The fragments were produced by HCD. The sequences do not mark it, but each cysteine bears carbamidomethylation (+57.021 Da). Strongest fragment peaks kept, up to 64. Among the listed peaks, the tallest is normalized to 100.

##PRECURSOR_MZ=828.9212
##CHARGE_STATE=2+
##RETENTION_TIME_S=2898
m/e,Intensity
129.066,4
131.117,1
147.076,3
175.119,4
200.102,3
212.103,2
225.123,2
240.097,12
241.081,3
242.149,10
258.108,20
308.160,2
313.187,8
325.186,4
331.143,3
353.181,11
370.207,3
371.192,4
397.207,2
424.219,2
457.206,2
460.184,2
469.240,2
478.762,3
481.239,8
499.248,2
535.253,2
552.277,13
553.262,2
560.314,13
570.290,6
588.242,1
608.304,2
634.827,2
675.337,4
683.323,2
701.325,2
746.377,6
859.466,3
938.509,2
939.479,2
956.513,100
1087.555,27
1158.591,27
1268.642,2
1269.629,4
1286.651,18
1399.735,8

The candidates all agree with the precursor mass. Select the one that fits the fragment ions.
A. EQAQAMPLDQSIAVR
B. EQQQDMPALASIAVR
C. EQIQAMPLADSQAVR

EQIQAMPLADSQAVR, candidate C. b and y ions with a match: 4 for A, 3 for B and 16 for C.

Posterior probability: 99%
Annotated peaks:
175.119 y1
200.102 internal-QA
240.097 b2-H2O
241.081 b2-NH3
242.149 internal-QI
258.108 b2
313.187 internal-IQA
331.143 internal-QAM
353.181 b3-H2O
370.207 internal-QIQ
371.192 b3
397.207 internal-PLAD
478.762 y9(2+)
481.239 b4-H2O
499.248 b4
552.277 b5-H2O
553.262 b5-NH3
560.314 y5
570.290 b5
634.827 y12-H2O(2+)
675.337 y6
683.323 b6-H2O
701.325 b6
746.377 y7
859.466 y8
938.509 y9-H2O
939.479 y9-NH3
956.513 y9
1087.555 y10
1158.591 y11
1268.642 y12-H2O
1269.629 y12-NH3
1286.651 y12
1399.735 y13